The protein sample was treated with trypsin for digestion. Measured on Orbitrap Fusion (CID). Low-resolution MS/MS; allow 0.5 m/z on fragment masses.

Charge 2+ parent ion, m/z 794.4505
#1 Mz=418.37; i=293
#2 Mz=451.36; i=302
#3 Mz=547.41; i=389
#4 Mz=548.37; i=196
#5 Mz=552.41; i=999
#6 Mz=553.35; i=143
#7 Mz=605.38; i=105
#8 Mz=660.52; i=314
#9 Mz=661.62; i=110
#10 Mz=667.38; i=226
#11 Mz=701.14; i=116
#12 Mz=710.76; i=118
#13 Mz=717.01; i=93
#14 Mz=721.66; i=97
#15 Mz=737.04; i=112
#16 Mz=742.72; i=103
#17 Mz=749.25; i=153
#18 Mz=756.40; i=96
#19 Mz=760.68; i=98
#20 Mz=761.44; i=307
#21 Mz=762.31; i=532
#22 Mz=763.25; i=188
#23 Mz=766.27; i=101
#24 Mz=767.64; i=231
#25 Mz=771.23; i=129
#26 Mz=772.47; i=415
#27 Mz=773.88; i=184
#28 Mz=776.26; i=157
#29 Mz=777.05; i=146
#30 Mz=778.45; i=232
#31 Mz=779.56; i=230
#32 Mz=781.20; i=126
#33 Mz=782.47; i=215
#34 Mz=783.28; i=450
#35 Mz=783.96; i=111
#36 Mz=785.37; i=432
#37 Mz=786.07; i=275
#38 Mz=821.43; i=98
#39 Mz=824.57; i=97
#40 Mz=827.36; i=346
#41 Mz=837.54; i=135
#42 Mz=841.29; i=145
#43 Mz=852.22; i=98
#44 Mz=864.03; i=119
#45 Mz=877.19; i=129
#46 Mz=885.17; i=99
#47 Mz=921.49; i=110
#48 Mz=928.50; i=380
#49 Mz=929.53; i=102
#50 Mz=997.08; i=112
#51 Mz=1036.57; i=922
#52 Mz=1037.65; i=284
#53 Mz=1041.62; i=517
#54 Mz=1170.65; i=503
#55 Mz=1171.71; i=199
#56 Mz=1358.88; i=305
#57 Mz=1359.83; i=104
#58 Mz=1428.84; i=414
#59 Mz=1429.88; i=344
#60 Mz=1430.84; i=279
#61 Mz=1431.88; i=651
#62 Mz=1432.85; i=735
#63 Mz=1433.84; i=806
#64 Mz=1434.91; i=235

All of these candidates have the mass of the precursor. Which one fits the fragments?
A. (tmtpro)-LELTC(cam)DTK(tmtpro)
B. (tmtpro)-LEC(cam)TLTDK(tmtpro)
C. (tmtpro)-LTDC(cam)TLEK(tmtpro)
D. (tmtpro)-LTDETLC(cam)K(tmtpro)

Selected: A, (tmtpro)-LELTC(cam)DTK(tmtpro). Series b and y, matched ions: 13 for A, 7 for B, 3 for C and 5 for D.

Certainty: firm, 99%
Peak identities: y1 451.36, y2 552.41, y3 667.38, y4 827.36, y5 928.50, y6 1041.62, y7 1170.65, b1 418.37, b2 547.41, b3 660.52, b4 761.44, b5 921.49, b6 1036.57, parent-H2O++ 785.37, y2 isotope 553.35, b3 isotope 661.62, y5 isotope 929.53, b6 isotope 1037.65, y7 isotope 1171.71